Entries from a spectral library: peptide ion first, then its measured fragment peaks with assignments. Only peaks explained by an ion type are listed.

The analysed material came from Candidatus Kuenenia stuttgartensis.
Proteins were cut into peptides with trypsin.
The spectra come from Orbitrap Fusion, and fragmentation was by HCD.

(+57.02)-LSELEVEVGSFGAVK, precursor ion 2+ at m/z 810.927
120.082	4	immonium F
129.103	6	y1-H2O
143.119	100	a1
230.151	15	a2
240.136	27	b2-H2O
243.135	7	internal EL
246.182	7	y2
258.146	24	b2
330.168	8	internal SEL
369.179	53	b3-H2O
372.178	5	internal ELE
374.242	17	y4
387.189	42	b3
472.278	4	a4
500.274	30	b4
521.311	13	y5
608.344	12	y6
629.317	37	b5
665.365	54	y7
728.387	9	b6
764.434	36	y8
857.430	9	b7
875.467	8	y9-H2O
893.477	61	y9
992.546	69	y10
1103.577	10	y11-H2O
1121.589	60	y11
1234.673	37	y12
1345.705	5	y13-H2O
1363.716	33	y13
1450.748	32	y14
ID confidence: 85%

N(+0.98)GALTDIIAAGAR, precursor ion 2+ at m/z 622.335
173.057	15	b2
175.120	5	y1
216.099	10	a3
244.094	49	b3
303.179	8	y3
329.184	11	a4
357.179	6	b4
374.216	10	y4
440.216	8	b5-H2O
445.254	24	y5
555.243	6	b6-H2O
558.338	38	y6
573.255	6	b6
671.423	32	y7
786.451	53	y8
887.499	100	y9
1000.583	17	y10
ID confidence: 99%

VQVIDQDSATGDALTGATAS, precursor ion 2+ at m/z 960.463
159.077	14	y2-H2O
212.104	13	internal ATG-H2O
228.136	100	b2
230.115	12	internal ATG
278.136	11	y3
327.204	80	b3
331.163	13	y4-H2O
388.186	14	y5-H2O
440.289	27	b4
507.243	12	y6
555.316	13	b5
683.372	17	b6
798.403	13	b7
956.473	17	b9
1229.570	15	b12
1300.609	24	b13
ID confidence: 99%